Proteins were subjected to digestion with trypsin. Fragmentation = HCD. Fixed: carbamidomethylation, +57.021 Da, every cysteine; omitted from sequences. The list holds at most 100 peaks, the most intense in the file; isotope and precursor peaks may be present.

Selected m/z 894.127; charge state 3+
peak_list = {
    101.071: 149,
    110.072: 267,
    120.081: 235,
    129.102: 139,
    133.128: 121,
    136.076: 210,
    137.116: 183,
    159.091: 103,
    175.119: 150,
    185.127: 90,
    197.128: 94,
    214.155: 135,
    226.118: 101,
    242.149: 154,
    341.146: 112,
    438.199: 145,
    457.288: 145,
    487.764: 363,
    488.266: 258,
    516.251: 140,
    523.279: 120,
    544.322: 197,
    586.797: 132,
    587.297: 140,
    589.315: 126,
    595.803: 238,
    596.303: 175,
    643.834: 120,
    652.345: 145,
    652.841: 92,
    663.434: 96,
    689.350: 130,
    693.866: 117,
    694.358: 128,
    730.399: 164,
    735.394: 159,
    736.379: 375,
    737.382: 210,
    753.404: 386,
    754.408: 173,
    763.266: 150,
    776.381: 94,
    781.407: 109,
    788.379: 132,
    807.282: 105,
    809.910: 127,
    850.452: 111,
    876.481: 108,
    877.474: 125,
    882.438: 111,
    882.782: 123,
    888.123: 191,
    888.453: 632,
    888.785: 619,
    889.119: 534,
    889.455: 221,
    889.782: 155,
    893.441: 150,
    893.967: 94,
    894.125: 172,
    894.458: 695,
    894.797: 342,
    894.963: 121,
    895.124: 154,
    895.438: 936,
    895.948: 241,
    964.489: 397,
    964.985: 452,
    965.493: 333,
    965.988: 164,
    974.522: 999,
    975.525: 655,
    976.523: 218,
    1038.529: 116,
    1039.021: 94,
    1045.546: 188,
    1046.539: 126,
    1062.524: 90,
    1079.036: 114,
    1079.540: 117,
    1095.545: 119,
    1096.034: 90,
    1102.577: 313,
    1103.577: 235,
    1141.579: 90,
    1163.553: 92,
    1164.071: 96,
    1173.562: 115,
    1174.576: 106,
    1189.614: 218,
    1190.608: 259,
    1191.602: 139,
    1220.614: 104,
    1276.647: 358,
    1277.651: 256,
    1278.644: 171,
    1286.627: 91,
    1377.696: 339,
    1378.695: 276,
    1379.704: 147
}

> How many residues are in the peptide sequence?
Residue count: 24.

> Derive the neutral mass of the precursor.
The value is 2679.359 Da, the product of (m/z − 1.00728) and 3.

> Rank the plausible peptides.
  QLLHNFPPDQLTSSGAPFWSGPKR: high, 99%

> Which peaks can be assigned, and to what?
175.119 is y1; 457.288 is y4; 544.322 is y5; 730.399 is y6; 877.474 is y7; 974.522 is y8; 487.764 is y8^2+; 1045.546 is y9; 523.279 is y9^2+; 1102.577 is y10; 1189.614 is y11; 1276.647 is y12; 1377.696 is y13; 689.350 is y13^2+; 809.910 is y15^2+; 964.489 is y18^2+; 1163.553 is y21^2+; 242.149 is b2; 753.404 is b6; 850.452 is b7; 1062.524 is b9; 1190.608 is b10; 595.803 is b10^2+; 652.345 is b11^2+; 589.315 is b5-17; 735.394 is b6-18; 736.379 is b6-17; 1173.562 is b10-17; 586.797 is b10-18^2+; 587.297 is b10-17^2+; 1286.627 is b11-17; 643.834 is b11-17^2+; 693.866 is b12-18^2+; 694.358 is b12-17^2+; 101.071 is a1; 214.155 is a2; 888.123 is precursor-18^3+; 888.453 is precursor-17^3+; 894.125 is precursor^3+; 226.118 is int. GAP; 341.146 is int. PDQ; 438.199 is int. PPDQ; 110.072 is immonium H; 120.081 is immonium F; 159.091 is immonium W; 488.266 is y8^2+ M+1; 596.303 is b10^2+ M+1; 652.841 is b11^2+ M+1; 737.382 is b6-17 M+1; 754.408 is b6 M+1; 888.785 is precursor-17^3+ M+1; 889.119 is precursor-17^3+ M+2; 889.455 is precursor-17^3+ M+3; 964.985 is y18^2+ M+1; 965.493 is y18^2+ M+2; 965.988 is y18^2+ M+3; 975.525 is y8 M+1; 976.523 is y8 M+2; 1103.577 is y10 M+1; 1191.602 is b10 M+1; 1277.651 is y12 M+1; 1278.644 is y12 M+2; 1378.695 is y13 M+1; 1379.704 is y13 M+2

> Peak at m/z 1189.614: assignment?
The annotation at m/z 1189.614 is y11, which stands for the last 11 residues (SGAPFWSGPKR), charge 1+.

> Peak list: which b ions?
b2, b6, b7, b9, b10 and b11.

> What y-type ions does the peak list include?
y1, y4, y5, y6, y7, y8, y9, y10, y11, y12, y13, y15, y18 and y21.